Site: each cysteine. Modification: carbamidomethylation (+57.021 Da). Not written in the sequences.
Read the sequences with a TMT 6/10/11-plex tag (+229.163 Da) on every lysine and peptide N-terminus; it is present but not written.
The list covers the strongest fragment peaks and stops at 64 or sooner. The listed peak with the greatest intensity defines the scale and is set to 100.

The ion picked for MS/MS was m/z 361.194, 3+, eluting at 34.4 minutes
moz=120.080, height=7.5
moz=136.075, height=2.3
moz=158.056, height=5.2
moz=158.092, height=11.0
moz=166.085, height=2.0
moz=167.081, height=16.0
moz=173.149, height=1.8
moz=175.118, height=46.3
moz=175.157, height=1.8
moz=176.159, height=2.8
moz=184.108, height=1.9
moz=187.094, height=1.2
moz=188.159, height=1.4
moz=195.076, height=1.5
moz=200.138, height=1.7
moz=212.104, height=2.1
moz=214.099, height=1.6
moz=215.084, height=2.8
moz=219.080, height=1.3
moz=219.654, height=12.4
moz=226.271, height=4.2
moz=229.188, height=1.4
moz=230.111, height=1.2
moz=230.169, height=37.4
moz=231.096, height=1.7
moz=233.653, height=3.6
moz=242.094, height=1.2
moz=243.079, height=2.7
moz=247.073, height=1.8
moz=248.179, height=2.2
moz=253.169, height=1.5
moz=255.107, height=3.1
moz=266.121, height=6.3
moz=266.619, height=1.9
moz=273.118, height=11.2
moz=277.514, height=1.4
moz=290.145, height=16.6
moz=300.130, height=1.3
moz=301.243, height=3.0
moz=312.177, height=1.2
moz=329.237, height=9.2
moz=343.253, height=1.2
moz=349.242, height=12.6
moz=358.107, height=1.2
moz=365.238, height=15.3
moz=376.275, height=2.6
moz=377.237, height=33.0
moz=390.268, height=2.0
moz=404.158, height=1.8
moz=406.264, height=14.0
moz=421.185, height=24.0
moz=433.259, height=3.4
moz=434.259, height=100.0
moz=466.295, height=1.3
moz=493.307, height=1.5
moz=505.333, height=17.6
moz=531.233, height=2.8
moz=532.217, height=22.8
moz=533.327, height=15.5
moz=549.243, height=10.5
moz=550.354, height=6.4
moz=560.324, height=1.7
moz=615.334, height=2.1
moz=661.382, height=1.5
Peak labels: 175.118 = y1 +R; 290.145 = y2 +D; 421.185 = y3 +M; 549.243 = y4 +Q; 377.237 = b1 +F; 434.259 = b2 +G; 533.327 = b3 +V; 661.382 = b4 +Q; 158.092 = y1-NH3; 273.118 = y2-NH3; 404.158 = y3-NH3; 531.233 = y4-H2O; 532.217 = y4-NH3; 266.121 = y4-H2O^2; 349.242 = a1; 406.264 = a2; 505.333 = a3; 219.080 = internal-MD-CO; 247.073 = internal-MD; 120.080 = immonium F; 230.169 = intact tag
Best hit: FGVQMDR
Certainty: 99%
Close rivals: -
Modified residues: only the fixed ones | Molecular formula: C44[13C]4H77N12[15N]O13S | Calculated mass: 1080.5589 Da | Backbone bonds with an ion: 6 of 6 | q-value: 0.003 | Neutral mass: 1080.560 Da

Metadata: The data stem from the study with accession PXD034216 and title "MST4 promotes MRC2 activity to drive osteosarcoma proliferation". Sample from Homo sapiens. Sample details: strain: SaOS-2; material: osteosarcoma cells; tmt mix: MST4 overexpression and empty vector control, three replicates each. Enzyme used for proteolysis: trypsin. The measurements used Orbitrap Fusion as the mass spectrometer and HCD for fragmentation.